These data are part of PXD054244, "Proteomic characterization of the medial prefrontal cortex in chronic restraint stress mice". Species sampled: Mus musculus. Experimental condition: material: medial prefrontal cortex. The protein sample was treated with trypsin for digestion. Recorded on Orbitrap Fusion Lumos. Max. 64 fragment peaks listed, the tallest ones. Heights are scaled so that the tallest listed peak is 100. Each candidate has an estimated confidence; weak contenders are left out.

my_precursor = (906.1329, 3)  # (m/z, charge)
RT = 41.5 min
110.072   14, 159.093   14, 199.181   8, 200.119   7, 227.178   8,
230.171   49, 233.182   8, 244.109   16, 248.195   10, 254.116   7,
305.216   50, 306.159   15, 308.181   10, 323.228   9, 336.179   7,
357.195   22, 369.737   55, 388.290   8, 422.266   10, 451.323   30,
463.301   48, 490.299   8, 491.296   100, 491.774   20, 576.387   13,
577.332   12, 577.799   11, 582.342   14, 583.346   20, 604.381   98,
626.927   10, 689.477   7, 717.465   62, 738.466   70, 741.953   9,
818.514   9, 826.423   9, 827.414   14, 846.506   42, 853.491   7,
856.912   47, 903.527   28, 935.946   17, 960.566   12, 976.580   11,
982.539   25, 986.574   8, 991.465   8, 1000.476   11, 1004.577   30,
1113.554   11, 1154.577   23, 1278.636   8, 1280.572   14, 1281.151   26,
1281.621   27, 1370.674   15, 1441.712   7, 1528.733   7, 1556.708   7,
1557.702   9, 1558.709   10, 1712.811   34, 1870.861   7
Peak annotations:
y1 451.323
y3 738.466
y3++ 369.737
y4 853.491
y5 982.539
y5++ 491.774
y7 1154.577
y7++ 577.799
y9 1370.674
y10 1441.712
y11 1528.733
y13 1712.811
y13++ 856.912
y15 1870.861
y15++ 935.946
y16++ 1000.476
y18++ 1113.554
b1 491.296
b2 604.381
b3 717.465
b4 846.506
b5 903.527
b6 1004.577
y16-H2O++ 991.465
b6-H2O 986.574
a1 463.301
a2 576.387
a3 689.477
a4 818.514
a6 976.580
internal LL-CO 199.181
internal LL 227.178
imm W 159.093
tag ion 305.216
Suggested sequence: [+304.2071]-WLLEGTPSSASEGDEDMRK[+304.2071] - 0.99
PTMs: a TMTpro tag on the N-terminus and a TMTpro tag on K19 | Chemical formula: C104[13C]14H188N26[15N]4O40S | Monoisotopic mass: 2715.3671 Da | Backbone bonds with an ion: 14 of 18 | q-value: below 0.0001 | Protein match: Paralemmin-1 (Palm, Q9Z0P4) | Protein's organism: Mus musculus | Observed mass: 2715.377 Da